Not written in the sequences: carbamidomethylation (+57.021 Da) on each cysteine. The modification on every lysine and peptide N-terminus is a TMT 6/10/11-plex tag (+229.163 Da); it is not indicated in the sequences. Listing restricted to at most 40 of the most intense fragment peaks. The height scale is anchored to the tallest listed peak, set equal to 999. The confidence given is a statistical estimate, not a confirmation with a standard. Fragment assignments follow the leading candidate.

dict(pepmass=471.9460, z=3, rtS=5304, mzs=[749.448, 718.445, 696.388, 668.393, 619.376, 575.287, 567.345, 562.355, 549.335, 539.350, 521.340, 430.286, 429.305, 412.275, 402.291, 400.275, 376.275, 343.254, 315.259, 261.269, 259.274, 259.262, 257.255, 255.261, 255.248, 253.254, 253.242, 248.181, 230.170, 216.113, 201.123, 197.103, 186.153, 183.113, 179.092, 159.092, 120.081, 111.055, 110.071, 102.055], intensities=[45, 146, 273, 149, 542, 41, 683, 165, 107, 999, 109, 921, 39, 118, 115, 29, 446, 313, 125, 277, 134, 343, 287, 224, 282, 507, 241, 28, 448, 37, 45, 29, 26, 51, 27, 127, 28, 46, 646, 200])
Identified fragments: 539.350 a3, 430.286 b2, 567.345 b3, 110.071 immonium H, 619.376 y3, 230.170 cleaved tag, 376.275 y1, 343.254 b1, 696.388 b4, 102.055 immonium E, 562.355 y2, 668.393 a4, 718.445 y4, 159.092 immonium W, 315.259 a1, 412.275 b2-H2O, 402.291 a2, 549.335 b3-H2O
Proposed sequence: LSHEVGWK (0.99)
PTMs: only the fixed ones; Calculated mass: 1412.8182 Da; Mass error: -1.4 ppm; Explained intensity: 69%; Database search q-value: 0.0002; Protein: Large ribosomal subunit protein uL13 (MGAL_10B071448, A0A8B6G7J5); Residues whose order the peaks leave open: none

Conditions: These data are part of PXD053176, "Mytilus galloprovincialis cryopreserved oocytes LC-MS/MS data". The origin of the sample is Mytilus galloprovincialis. Sample conditions: material: oocytes; multiplexed conditions: seawater control, DMSO 1.5 M, ethylene glycol 1.5 M, each cryoprotectant with flash freezing or monitored slow freezing; fraction: 5. Proteins were proteolysed with trypsin. Instrument used: LTQ Orbitrap Elite.